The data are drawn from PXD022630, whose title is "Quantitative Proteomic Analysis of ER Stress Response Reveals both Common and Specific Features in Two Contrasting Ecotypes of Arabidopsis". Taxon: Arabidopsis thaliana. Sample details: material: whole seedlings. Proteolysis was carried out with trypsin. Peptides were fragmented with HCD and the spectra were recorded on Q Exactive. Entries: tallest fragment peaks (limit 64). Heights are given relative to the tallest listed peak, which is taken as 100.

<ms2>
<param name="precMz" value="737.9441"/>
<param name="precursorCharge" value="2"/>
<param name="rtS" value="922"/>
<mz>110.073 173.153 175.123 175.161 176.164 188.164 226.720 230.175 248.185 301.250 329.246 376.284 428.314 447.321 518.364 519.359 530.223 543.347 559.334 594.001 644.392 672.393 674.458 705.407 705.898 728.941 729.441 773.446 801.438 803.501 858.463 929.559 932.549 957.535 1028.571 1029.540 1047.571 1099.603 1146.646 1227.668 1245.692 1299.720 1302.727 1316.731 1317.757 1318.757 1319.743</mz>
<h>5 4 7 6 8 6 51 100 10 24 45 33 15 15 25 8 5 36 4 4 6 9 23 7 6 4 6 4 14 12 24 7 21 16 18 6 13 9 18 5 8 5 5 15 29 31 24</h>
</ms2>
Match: [+229.1629]-VVDEEGVAAK[+229.1629]
Conf.: 99%
Lower-ranked matches: none
Theoretical neutral mass: 1473.8445 Da | Matched intensity: 66% | Bond coverage: 9 of 9 | Measured neutral mass: 1473.874 Da | Stretches of unproven order: none
Explained peaks:
whole tag 230.175
a1 301.250
b1 329.246
y1 376.284
b2 428.314
y2 447.321
y3 518.364
y3 isotope 519.359
b3 543.347
a4 644.392
b4 672.393
y5 674.458
prec-18^2+ 728.941
prec-17^2+ 729.441
a5 773.446
b5 801.438
y6 803.501
b6 858.463
y7 932.549
b7 957.535
b8 1028.571
y8 1047.571
b9 1099.603
y9 1146.646